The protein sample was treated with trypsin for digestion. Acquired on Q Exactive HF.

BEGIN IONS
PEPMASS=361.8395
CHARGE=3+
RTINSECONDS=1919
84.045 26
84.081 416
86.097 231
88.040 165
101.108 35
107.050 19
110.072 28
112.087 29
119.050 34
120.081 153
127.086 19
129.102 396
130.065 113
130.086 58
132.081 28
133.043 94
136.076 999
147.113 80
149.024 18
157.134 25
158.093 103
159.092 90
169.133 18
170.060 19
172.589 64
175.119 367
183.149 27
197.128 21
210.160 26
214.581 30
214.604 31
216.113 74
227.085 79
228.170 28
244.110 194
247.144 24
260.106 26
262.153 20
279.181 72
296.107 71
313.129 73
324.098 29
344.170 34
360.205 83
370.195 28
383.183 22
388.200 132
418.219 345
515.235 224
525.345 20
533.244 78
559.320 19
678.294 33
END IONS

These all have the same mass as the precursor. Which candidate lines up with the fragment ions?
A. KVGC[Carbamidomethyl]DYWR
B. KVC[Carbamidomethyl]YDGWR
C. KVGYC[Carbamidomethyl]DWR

Chosen: B (KVC[Carbamidomethyl]YDGWR). Matches among the b and y ions: 2 for A, 5 for B and 2 for C.

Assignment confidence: 98%
Fragment ions: 84.08 = Imm-K-17, 88.04 = Imm-D, 101.11 = a1, 112.09 = Imm-R-17, 133.04 = Imm-C(cam), 136.08 = Imm-Y, 158.09 = y1-17, 159.09 = Imm-W, 172.59 = y2-17^2+, 175.12 = y1, 210.16 = b2-18, 228.17 = b2, 260.11 = internal VC[Carbamidomethyl], 296.11 = internal C[Carbamidomethyl]Y-28, 324.10 = internal C[Carbamidomethyl]Y, 344.17 = y2-17, 360.21 = a3, 388.20 = b3, 418.22 = y3, 515.24 = y4-18, 533.24 = y4, 678.29 = y5-18